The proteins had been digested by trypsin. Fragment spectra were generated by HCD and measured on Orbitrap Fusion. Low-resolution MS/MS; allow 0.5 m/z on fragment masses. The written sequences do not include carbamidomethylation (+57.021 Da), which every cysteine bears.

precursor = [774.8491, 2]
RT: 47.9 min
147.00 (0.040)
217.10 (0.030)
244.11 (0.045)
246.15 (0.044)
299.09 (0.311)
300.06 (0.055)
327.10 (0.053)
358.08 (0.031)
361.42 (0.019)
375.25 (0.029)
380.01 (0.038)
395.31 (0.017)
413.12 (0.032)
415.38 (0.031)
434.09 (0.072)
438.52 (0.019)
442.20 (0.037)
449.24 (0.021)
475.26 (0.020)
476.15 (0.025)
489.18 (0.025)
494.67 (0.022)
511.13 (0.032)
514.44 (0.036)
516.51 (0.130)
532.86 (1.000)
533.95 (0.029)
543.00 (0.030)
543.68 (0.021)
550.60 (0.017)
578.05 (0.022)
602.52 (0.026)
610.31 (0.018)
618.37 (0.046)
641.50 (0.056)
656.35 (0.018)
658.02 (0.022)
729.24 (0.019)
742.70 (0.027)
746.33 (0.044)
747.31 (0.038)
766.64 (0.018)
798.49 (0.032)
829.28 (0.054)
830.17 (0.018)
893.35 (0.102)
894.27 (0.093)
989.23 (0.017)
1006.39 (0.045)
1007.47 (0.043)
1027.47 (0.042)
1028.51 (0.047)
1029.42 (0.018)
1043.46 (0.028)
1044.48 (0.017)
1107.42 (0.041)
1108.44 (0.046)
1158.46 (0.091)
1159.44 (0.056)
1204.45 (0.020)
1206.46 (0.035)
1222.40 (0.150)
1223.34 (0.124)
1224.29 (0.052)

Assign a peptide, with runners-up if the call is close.
YYDTLM(ox)QENEVK
Assignment confidence: almost certain, 99%
Alternatives: none in contention

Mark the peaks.
  147.00 y1
  246.15 y2
  375.25 y3
  489.18 y4
  618.37 y5
  746.33 y6
  893.35 y7
  1006.39 y8
  1107.42 y9
  1222.40 y10
  327.10 b2
  442.20 b3
  358.08 y3-17
  1204.45 y10-18
  1043.46 b8-17
  299.09 a2
  1044.48 b8-17 isotope
  1223.34 y10 isotope